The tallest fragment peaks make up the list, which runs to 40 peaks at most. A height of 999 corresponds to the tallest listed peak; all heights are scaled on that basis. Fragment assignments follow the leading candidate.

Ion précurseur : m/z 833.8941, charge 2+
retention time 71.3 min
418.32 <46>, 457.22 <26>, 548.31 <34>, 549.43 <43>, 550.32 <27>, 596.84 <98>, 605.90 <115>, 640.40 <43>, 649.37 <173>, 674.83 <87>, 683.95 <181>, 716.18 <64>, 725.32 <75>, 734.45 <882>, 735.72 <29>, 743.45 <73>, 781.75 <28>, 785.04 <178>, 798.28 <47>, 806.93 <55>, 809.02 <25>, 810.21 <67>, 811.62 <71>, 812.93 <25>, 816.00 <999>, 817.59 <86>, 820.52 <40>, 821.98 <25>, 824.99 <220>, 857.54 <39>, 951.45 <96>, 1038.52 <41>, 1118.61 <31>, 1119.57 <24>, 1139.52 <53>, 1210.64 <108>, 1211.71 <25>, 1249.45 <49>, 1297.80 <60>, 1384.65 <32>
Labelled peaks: 824.99 [prec-H2O++]; 1210.64 [b9]; 951.45 [b6]; 716.18 [y7]; 1139.52 [b8]; 1249.45 [y12]; 418.32 [b1]; 1038.52 [b7]; 820.52 [b5]; 1384.65 [b11]; 457.22 [y4]; 1211.71 [b9 isotope]
Call: (+304.21)-ISEDAMSTASSTY
Match confidence: 99%
Modified residues: a TMTpro tag on the N-terminus | Theoretical neutral mass: 1665.7728 Da | Backbone bonds with an ion: 7 of 12 | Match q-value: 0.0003 | Source protein: Serine/threonine-protein phosphatase 4 regulatory subunit 1 (PPP4R1, Q8TF05) | Protein's organism: Homo sapiens | Order taken from the database: S2-A5, T12-Y13

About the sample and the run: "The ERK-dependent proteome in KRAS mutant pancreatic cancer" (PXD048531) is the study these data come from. The sample was obtained from Homo sapiens. Enzymatic digestion was performed using trypsin. Peptides were fragmented with CID and the spectra were recorded on Orbitrap Fusion Lumos. The fragment scans are low resolution (about ±0.5 m/z).